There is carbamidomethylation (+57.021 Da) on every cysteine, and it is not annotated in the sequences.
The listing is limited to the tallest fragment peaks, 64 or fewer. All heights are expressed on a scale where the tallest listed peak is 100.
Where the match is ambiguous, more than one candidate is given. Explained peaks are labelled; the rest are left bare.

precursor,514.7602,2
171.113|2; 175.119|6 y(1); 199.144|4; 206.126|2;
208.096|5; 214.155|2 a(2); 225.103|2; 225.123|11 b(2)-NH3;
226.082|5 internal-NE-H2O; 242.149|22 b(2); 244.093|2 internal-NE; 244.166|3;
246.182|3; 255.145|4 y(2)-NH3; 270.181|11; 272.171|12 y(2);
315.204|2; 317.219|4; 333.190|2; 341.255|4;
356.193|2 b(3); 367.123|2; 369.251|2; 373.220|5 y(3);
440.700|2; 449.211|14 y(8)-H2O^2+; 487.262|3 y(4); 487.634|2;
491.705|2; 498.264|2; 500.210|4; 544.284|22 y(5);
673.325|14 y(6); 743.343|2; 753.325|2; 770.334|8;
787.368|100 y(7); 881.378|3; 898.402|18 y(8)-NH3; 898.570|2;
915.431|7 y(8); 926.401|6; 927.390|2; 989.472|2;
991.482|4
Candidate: LQNEGNTPR
Estimated confidence: confident, 99%
Calculated mass: 1027.5047 Da
Precursor mass error: +1.1 ppm
Explained intensity: 73%
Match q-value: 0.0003
Precursor neutral mass: 1027.506 Da
Order not shown by the fragments: none

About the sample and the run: The sample was sourced from Nicotiana benthamiana. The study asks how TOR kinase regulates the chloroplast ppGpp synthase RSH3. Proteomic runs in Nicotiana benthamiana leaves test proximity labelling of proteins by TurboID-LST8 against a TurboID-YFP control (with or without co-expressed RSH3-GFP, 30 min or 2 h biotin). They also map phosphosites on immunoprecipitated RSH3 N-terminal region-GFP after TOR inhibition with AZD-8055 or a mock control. Recorded for this sample: material: leaf; treatment: biotin labelling; time: 30 min; extract: streptavidin enrichment of biotinylated proteins. Proteolysis was carried out with trypsin. Peptides were fragmented with HCD and the spectra were recorded on Q Exactive.